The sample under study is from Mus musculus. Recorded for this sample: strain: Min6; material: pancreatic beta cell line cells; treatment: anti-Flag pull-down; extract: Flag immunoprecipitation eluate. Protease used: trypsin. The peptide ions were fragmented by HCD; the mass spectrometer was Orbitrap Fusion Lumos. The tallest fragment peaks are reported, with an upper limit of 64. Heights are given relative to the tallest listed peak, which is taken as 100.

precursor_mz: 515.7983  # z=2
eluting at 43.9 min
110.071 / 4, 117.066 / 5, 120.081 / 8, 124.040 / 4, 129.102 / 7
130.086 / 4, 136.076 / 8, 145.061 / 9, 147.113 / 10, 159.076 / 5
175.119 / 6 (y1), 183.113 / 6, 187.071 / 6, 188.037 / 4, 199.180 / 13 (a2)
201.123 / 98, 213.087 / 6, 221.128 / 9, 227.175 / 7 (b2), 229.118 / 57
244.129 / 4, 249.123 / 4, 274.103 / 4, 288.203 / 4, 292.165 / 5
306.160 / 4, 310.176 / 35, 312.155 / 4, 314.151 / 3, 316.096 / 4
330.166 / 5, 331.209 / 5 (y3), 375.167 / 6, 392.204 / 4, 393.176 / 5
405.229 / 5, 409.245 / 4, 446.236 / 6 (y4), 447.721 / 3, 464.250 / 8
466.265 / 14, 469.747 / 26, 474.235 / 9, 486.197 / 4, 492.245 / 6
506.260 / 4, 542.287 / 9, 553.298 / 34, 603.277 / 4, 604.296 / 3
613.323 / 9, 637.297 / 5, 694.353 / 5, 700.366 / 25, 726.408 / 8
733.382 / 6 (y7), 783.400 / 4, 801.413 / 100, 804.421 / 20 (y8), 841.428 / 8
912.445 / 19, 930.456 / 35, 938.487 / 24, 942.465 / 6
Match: LLASSIN[+0.9840]GVR, leaning, 65%